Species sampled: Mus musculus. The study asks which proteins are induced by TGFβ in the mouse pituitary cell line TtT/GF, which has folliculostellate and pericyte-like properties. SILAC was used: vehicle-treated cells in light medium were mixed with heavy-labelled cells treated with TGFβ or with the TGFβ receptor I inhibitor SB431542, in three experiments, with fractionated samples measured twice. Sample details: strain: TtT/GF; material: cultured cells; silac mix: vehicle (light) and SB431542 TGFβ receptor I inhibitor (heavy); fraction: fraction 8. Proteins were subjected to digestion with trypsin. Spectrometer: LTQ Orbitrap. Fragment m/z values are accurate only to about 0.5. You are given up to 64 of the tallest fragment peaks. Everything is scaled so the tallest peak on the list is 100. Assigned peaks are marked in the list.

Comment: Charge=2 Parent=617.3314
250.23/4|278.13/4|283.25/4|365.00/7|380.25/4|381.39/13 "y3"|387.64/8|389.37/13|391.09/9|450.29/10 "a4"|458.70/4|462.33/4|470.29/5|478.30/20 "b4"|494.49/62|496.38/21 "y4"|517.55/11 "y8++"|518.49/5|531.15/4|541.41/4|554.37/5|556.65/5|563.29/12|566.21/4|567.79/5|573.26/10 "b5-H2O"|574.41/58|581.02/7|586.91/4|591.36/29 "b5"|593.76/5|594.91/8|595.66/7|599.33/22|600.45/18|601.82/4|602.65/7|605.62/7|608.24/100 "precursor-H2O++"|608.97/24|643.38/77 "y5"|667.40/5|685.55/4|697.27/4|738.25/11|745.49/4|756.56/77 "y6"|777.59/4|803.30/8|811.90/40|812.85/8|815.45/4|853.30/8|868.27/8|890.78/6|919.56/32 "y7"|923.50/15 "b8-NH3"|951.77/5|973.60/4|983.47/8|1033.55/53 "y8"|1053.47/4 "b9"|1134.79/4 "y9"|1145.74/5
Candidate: VTNYIFDSLR[+6.0201]
Confidence in the match: almost certain
Alternative assignments: -
Formula: C50[13C]6H86N14O17
Monoisotopic mass: 1232.6497 Da
Matched intensity: 50%
Backbone bonds with an ion: 8 of 9
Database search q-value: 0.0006
Source protein: TBC1 domain family member 15 (Tbc1d15, Q9CXF4)
Taxon: Mus musculus
Residues the ladder does not order: S8-L9